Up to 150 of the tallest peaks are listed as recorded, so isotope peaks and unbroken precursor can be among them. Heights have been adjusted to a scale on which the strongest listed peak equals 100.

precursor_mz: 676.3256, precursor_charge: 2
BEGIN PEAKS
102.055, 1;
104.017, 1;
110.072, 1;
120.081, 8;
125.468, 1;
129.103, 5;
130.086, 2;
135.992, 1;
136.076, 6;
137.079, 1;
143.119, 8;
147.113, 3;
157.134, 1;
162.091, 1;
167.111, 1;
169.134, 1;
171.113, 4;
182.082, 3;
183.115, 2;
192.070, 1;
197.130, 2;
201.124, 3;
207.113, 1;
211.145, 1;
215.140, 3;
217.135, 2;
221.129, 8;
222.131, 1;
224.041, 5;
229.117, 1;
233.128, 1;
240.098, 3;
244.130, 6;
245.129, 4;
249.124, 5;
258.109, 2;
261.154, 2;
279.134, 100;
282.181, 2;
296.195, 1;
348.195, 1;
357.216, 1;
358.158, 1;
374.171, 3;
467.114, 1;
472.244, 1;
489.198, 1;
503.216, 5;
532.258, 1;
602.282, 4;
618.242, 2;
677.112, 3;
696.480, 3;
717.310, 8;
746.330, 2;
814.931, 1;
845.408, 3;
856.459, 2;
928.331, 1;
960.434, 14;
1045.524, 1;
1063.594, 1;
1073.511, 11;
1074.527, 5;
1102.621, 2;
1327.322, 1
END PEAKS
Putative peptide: KDPFEEVDLPY
Confidence: 0.99
Modifications: none | Precursor error: +1.7 ppm | Intensity explained: 66% | Protein: Probable ATP-dependent helicase YpvA (ypvA, P50831) | Residues: 583-593 | Species: Bacillus subtilis | Residues the ladder does not order: K1-D2, P3-E6
Identified fragments: 102.055 (imm. E); 120.081 (imm. F); 136.076 (imm. Y); 137.079 (imm. Y isotope); 182.082 (y1+); 201.124 (int EV-CO); 211.145 (int LP); 217.135 (int PF-CO); 229.117 (int EV); 244.130 (b2+); 245.129 (int PF); 279.134 (y2+); 374.171 (int PFE); 489.198 (int DPFE); 503.216 (int PFEE); 602.282 (int PFEEV); 717.310 (int PFEEVD); 746.330 (b6+); 845.408 (b7+); 960.434 (b8+); 1045.524 (a9+); 1073.511 (b9+)

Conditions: The specimen is from Bacillus subtilis subsp. subtilis str. 168. Sample details: strain: 168. Protein cleavage by trypsin. The instrument was Q Exactive.